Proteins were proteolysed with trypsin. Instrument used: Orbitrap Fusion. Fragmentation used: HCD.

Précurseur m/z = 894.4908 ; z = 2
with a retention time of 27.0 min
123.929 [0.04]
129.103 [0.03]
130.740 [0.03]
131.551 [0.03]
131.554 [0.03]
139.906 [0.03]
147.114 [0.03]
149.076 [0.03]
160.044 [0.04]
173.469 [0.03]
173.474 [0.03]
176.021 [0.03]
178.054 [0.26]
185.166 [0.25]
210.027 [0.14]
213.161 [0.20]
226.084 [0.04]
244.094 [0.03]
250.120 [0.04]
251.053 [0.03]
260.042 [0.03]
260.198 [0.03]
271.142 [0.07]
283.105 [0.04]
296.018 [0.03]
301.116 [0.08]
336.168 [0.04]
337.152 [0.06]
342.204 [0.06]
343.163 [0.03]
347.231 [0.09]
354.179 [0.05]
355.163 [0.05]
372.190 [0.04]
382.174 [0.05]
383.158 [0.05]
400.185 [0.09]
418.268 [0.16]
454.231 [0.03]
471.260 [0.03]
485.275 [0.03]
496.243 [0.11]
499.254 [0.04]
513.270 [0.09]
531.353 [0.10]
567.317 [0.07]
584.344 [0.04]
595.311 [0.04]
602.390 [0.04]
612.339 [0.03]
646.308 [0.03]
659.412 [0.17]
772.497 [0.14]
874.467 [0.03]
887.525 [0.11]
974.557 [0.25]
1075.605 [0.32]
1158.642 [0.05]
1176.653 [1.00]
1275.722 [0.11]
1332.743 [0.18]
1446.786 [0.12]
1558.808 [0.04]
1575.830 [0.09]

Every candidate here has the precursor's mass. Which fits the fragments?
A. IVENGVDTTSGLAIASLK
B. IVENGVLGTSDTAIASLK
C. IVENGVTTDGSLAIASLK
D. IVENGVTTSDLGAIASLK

Answer: D
How many b and y ions match? 16 for A, 15 for B, 17 for C and 20 for D.

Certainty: secure
Peak assignments:
- y1-H2O, 129.103
- y1, 147.114
- a2, 185.166
- b2, 213.161
- internal EN-H2O, 226.084
- internal EN, 244.094
- y2, 260.198
- internal NGV, 271.142
- internal ENG-H2O, 283.105
- internal ENG, 301.116
- b3, 342.204
- internal VEN, 343.163
- y3, 347.231
- internal NGVT, 372.190
- internal VENG, 400.185
- y4, 418.268
- a5, 485.275
- b5-NH3, 496.243
- b5, 513.270
- y5, 531.353
- a6, 584.344
- b6-NH3, 595.311
- y6, 602.390
- b6, 612.339
- y7, 659.412
- y8, 772.497
- y9, 887.525
- y10, 974.557
- y11, 1075.605
- y12-H2O, 1158.642
- y12, 1176.653
- y13, 1275.722
- y14, 1332.743
- y15, 1446.786
- y16-NH3, 1558.808
- y16, 1575.830